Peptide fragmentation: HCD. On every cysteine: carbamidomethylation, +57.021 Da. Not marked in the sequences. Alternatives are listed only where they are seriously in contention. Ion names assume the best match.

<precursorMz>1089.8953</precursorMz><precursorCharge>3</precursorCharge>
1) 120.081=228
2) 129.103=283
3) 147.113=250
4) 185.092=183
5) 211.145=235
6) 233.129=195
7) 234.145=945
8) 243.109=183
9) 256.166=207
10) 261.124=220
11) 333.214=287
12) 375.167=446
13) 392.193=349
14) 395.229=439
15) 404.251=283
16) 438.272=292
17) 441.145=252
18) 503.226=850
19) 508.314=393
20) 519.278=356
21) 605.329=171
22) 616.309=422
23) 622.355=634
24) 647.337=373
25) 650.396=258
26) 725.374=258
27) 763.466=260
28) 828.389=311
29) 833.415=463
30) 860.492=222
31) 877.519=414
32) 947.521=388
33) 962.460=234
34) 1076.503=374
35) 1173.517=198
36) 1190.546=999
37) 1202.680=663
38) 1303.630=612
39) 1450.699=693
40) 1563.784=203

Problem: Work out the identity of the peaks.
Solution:
y1	147.113
y2	234.145
y3	333.214
y4	404.251
y5	519.278
y6	647.337
y7	833.415
y8	962.460
y9	1076.503
y10	1190.546
y11	1303.630
y12	1450.699
y13	1563.784
b3	256.166
b8	763.466
b9	877.519
b12	1202.680
y1-H2O	129.103
y10-NH3	1173.517
b9-NH3	860.492
internal-PS	185.092
internal-LP	211.145
internal-PY-CO	233.129
internal-NQ	243.109
internal-PY	261.124
internal-PYN	375.167
internal-LPSP	395.229
internal-PILN	438.272
internal-PYNQ	503.226
internal-PSPIL	508.314
internal-PYNQL	616.309
internal-PSPILN	622.355
imm F	120.081

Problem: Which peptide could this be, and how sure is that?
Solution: AALPSPILNPDIPYNQLFINNEWQDAVSK
Confidence: 0.99

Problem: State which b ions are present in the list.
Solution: b3, b8, b9 and b12.

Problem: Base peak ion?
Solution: The annotation at m/z 1190.546 is y10, which stands for the last 10 residues (NNEWQDAVSK), charge 1+.

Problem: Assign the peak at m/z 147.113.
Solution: m/z 147.113 is identified as y1, representing the last residue (K), charge 1+.

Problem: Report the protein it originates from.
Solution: Aldehyde dehydrogenase X, mitochondrial (ALDH1B1, P30837), residues 23 to 51.